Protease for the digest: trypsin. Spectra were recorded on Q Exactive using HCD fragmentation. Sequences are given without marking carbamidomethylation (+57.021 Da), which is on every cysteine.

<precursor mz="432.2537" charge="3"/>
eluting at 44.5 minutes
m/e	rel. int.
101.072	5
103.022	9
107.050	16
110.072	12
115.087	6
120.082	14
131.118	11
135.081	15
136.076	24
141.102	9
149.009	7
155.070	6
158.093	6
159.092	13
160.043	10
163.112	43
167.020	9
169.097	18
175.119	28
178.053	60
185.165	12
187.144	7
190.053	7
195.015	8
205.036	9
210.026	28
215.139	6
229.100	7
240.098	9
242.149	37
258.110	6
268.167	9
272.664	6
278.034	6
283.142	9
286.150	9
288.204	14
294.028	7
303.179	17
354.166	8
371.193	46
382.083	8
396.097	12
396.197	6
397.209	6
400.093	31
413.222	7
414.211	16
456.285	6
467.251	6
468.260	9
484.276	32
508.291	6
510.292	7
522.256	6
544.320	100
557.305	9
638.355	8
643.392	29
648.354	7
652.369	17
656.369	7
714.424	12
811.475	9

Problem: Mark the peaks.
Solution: 175.119 -> y1 | 303.179 -> y2 | 544.320 -> y4 | 272.664 -> y4^2 | 643.392 -> y5 | 714.424 -> y6 | 811.475 -> y7 | 242.149 -> b2 | 371.193 -> b3 | 484.276 -> b4 | 652.369 -> b6 | 158.093 -> y1-NH3 | 286.150 -> y2-NH3 | 413.222 -> y3-H2O | 414.211 -> y3-NH3 | 354.166 -> b3-NH3 | 467.251 -> b4-NH3 | 456.285 -> a4 | 141.102 -> int PA-CO | 169.097 -> int PA | 240.098 -> int QE-H2O | 258.110 -> int QE | 268.167 -> int PAV | 101.072 -> imm Q

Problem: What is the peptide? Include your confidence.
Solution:
1) LQELPAVIQQR | 0.99